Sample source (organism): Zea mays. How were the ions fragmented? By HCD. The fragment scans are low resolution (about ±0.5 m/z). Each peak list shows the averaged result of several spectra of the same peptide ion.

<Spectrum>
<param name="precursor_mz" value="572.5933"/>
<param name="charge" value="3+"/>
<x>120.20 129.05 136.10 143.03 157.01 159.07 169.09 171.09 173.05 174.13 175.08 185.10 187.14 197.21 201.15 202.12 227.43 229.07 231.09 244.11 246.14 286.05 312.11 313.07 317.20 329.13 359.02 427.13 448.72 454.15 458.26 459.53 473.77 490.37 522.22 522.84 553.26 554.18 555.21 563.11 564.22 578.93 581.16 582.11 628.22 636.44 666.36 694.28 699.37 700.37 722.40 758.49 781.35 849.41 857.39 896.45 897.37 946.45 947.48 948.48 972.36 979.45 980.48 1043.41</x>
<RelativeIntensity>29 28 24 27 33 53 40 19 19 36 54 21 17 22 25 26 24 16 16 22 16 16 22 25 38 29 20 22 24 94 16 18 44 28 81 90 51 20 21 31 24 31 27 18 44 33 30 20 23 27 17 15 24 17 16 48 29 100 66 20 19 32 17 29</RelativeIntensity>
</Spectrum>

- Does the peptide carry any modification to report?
  Yes, it has oxidation on M8.

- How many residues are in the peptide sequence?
  Residue count: 16.

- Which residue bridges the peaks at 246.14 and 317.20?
  Gap of 71.06 observed, consistent with residue mass 71.04 for alanine (A).

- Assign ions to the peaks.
  y1 175.08
y2 246.14
y3 317.20
y4 454.15
y5 553.26
y6 666.36
y7 781.35
y8 896.45
y8++ 448.72
y9 1043.41
y9++ 522.22
y10++ 578.93
y11++ 636.44
b2 202.12
y1-H2O 157.01
y2-NH3 229.07
b5-H2O 427.13
a2 174.13
y3++ or b3++ 159.07
b13++ or y13++ 700.37
y5 isotope 554.18
y8 isotope 897.37

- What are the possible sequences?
  * NSDGADLM(+15.99)DDIVHAAR	0.99

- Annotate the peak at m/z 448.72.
  Peak at m/z 448.72, assigned y8++: the last 8 residues (DDIVHAAR), charge 2+.